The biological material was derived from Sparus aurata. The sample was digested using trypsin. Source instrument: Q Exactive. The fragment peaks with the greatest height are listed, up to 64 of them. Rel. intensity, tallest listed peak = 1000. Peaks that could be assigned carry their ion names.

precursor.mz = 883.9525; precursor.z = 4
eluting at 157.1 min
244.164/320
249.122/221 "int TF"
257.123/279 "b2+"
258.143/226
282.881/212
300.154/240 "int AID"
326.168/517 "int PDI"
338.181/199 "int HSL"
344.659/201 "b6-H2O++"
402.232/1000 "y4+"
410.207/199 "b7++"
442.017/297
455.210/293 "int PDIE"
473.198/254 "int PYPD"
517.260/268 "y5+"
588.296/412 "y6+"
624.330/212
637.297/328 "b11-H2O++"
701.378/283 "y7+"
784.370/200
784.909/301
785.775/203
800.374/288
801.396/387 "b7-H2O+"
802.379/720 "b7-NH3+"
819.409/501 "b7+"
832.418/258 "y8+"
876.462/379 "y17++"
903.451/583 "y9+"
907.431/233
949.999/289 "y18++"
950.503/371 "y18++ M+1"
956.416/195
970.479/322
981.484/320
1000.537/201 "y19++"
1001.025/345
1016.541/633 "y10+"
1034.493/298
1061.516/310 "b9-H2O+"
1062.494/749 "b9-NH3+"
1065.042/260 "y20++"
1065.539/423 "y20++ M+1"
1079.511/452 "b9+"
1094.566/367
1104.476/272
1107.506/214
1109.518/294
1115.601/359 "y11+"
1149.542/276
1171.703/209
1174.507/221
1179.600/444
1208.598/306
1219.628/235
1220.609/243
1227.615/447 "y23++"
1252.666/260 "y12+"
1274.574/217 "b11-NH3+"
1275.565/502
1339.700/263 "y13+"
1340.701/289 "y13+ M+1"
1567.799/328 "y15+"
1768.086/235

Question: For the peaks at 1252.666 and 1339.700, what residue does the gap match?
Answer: Delta = 87.034; match: serine (S) (residue mass 87.032).

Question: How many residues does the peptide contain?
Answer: 32 residues.

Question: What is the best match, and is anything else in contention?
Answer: QQQPHSLPYPDIETFAIDLSHVLAMIADGPTK, near certain

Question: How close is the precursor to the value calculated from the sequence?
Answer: The deviation from the calculated m/z of 883.9500 is +2.9 ppm.

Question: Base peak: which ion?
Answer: m/z 402.232, ion y4+, the last 4 residues (GPTK), charge 1+.